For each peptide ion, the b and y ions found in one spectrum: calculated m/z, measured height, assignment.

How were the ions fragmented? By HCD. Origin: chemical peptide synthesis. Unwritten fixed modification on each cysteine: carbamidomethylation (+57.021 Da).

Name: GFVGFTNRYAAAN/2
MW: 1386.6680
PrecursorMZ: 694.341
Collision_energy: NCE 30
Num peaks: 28
133.061 92 y1
204.098 55 y2
205.097 88 b2
275.135 17 y3
304.166 25 b3
346.172 5 y4
361.187 18 b4
440.227 3 b8^2
508.255 8 b5
509.235 3 y5
514.251 1 y9^2
521.759 3 b9^2
557.277 7 b10^2
592.296 3 y11^2
592.796 8 b11^2
609.303 2 b6
628.315 2 b12^2
665.337 7 y6
779.379 21 y7
879.447 12 b8
880.427 56 y8
1027.496 27 y9
1042.510 10 b9
1084.517 100 y10
1113.548 30 b10
1183.585 15 y11
1184.585 45 b11
1255.622 21 b12

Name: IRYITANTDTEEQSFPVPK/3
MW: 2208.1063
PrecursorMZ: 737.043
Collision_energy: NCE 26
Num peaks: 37
147.113 7 y1
244.166 100 y2
270.192 1 b2
343.234 5 y3
401.727 2 y7^2
416.737 3 b7^2
440.287 40 y4
467.261 7 b8^2
524.775 5 b9^2
530.769 1 y9^2
546.340 14 b4
575.299 15 b10^2
581.293 5 y10^2
587.355 20 y5
639.820 7 b11^2
647.388 10 b5
674.387 30 y6
704.341 5 b12^2
718.425 16 b6
746.352 2 y13^2
768.370 4 b13^2
802.446 27 y7
811.886 9 b14^2
832.468 20 b7
885.421 4 b15^2
931.488 32 y8
933.515 11 b8
933.947 5 b16^2
983.481 5 b17^2
1048.542 20 b9
1060.531 15 y9
1149.590 9 b10
1161.579 14 y10
1276.606 7 y11
1278.632 11 b11
1377.653 1 y12
1407.675 3 b12

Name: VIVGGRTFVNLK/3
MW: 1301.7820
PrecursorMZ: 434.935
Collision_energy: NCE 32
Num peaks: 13
147.113 34 y1
213.160 24 b2
260.197 17 y2
374.240 8 y3
467.777 2 y8^2
496.288 31 y9^2
545.822 100 y10^2
602.364 18 y11^2
721.424 3 y6
830.488 3 b8
934.547 1 y8
991.568 8 y9
1090.637 1 y10

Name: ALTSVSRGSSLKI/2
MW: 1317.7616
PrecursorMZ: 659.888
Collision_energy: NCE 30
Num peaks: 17
132.102 6 y1
185.128 35 b2
260.197 48 y2
286.176 11 b3
373.208 3 b4
517.304 5 y10^2
567.828 39 y11^2
594.341 10 b12^2
624.370 11 y12^2
715.410 5 b7
847.500 20 y8
859.463 10 b9
946.495 25 b10
1033.600 20 y10
1059.579 100 b11
1134.648 28 y11
1187.674 7 b12

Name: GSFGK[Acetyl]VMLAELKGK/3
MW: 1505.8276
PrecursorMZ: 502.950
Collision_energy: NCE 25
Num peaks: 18
145.061 14 b2
204.134 5 y2
323.200 6 y6^2
332.229 3 y3
349.151 2 b4
379.742 7 y7^2
494.797 16 y9^2
519.256 3 b5
574.356 11 y5
579.849 16 y10^2
608.360 100 y11^2
618.325 5 b6
645.393 27 y6
681.894 92 y12^2
749.365 4 b7
758.477 15 y7
889.518 16 y8
988.586 7 y9

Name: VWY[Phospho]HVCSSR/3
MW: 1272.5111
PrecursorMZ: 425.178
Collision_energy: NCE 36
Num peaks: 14
175.119 26 y1
262.151 9 y2
286.155 3 b2
333.625 1 b4^2
349.183 27 y3
373.174 49 y6^2
494.689 41 y7^2
509.214 100 y4
529.185 2 b3
587.729 5 y8^2
608.282 97 y5
666.244 5 b4
745.341 49 y6
988.371 13 y7